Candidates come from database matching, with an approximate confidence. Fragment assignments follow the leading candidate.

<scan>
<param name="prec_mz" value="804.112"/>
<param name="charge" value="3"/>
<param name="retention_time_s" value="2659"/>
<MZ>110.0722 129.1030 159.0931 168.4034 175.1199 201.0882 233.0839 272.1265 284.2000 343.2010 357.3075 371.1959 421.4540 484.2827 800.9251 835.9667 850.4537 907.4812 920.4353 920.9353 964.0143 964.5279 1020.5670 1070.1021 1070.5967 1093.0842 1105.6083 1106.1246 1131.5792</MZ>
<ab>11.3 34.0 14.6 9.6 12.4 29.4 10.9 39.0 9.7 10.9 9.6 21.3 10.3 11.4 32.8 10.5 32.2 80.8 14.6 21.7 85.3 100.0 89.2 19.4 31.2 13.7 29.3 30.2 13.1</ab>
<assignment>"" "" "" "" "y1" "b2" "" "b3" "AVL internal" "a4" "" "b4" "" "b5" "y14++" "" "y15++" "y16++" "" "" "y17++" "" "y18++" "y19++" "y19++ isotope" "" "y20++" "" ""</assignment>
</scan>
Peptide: AEAVLLNVSLAEAEEEIRQGLR [0.90]
Molecular formula: C103H176N30O36
Calculated monoisotopic mass: 2409.2864 Da
Bonds covered: 8 of 21
Protein: Pantothenate synthetase (panC, A0A8S0W6K1)
Location: 197-218
Precursor neutral mass: 2409.314 Da
Residues whose order the peaks leave open: A1-E2, S9-L21

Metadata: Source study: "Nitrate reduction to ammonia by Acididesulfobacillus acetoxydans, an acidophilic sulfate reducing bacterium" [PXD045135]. Origin (species): Acididesulfobacillus acetoxydans. Recorded for this sample: strain: DSM 29876; material: cells; medium: anoxic basal medium with glycerol and yeast extract; time: mid-exponential phase; treatment: nitrate as electron acceptor (20 mM nitrate). Peptides were generated by digestion with trypsin. Tandem mass spectra were obtained on Orbitrap Exploris 480 by means of HCD fragmentation.